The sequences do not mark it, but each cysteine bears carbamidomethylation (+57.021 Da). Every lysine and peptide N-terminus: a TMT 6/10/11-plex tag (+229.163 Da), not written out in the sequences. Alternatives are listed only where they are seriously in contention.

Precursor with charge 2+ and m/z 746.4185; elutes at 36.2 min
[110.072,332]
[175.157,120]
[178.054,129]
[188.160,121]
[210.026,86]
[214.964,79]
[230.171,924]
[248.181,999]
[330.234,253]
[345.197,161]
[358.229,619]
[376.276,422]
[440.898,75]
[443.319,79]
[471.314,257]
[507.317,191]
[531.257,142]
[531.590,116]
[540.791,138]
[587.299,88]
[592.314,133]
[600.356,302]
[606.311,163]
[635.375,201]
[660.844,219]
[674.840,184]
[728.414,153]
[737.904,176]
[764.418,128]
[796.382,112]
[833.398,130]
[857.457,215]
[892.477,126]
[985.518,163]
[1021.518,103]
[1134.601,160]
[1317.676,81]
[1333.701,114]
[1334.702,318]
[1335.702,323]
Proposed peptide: QLEQEQMK (confidence 65%); QIEQEQMK (confidence 35%)
The I/L forms fit the peaks equally well.
Neutral mass: 1490.822 Da
Annotation, taking the likeliest candidate: 230.171 is intact tag, 358.229 is b1, 376.276 is y1, 600.356 is b3, 471.314 is b2, 330.234 is a1, 857.457 is b5, 635.375 is y3, 507.317 is y2, 737.904 is p-NH3(2+), 985.518 is b6, 1134.601 is y7, 728.414 is b4, 764.418 is y4, 892.477 is y5, 1021.518 is y6, 443.319 is a2

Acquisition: Digestion enzyme: trypsin.